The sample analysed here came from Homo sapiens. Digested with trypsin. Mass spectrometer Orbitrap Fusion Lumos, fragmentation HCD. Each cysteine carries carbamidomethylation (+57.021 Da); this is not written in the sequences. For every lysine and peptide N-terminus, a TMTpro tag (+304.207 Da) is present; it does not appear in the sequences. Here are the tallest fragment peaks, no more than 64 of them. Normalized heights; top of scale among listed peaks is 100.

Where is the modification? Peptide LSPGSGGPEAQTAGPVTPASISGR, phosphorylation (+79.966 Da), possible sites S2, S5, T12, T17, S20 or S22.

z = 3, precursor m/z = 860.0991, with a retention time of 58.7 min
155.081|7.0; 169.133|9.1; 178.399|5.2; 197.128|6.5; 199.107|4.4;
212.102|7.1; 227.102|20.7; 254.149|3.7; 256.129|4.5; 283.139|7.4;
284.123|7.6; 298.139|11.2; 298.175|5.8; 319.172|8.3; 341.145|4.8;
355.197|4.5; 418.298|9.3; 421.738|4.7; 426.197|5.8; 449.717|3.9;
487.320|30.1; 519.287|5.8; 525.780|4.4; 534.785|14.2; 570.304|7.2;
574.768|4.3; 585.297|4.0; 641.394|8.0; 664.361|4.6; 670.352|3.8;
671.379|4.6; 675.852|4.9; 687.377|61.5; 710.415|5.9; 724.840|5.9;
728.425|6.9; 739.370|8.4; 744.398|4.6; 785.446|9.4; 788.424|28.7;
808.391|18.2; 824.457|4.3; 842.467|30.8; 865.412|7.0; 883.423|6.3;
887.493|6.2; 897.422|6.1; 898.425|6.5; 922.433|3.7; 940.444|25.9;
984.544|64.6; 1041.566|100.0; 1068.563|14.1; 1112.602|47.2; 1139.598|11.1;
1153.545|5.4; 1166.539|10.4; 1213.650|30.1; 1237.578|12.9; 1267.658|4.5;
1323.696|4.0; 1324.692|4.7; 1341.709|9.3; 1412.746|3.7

The peptide is LS[Phospho]PGSGGPEAQTAGPVTPASISGR; the site is S2. Evidence: b2 at 585.297 and b4 at 739.370. Fits S2. Does not fit S5. It is S2, and not T12, that fits b7 at 940.444, y13 at 1213.650 and b10 at 1237.578. There is a fit between y10 at 984.544, y11 at 1041.566 and y12 at 1112.602 and S2, and none between y10 at 984.544, y11 at 1041.566 and y12 at 1112.602 and T17.

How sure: almost certain, 99%
What each peak is: 1041.566 y11; 984.544 y10; 687.377 y7; 1112.602 y12; 842.467 b7-H3PO4; 487.320 b2-H3PO4; 1213.650 y13; 788.424 y8; 940.444 b7; 227.102 int(PE); 808.391 b5-H2O; 1068.563 b9-H3PO4; 1237.578 b10; 298.139 int(PEA); 1139.598 b10-H3PO4; 1166.539 b9; 785.446 b6-H3PO4; 1341.709 y14; 418.298 b1; 169.133 int(PV-CO); 739.370 b4; 319.172 y3; 641.394 b4-H3PO4; 284.123 int(GPE); 212.102 int(GGP); 865.412 b6-H2O; 155.081 int(PG); 728.425 b5-H3PO4; 197.128 int(PV); 883.423 b6; 887.493 y9; 519.287 y5; 426.197 int(PEAQ); 298.175 int(PVT); 341.145 int(GGPE); 1324.692 y14-NH3; 355.197 int(GPVT); 256.129 int(PAS); 1267.658 b11-H3PO4; 199.107 int(TP); 1323.696 y14-H2O; 585.297 b2; 670.352 y7-NH3; 1412.746 y15; 254.149 int(GPV); 922.433 b7-H2O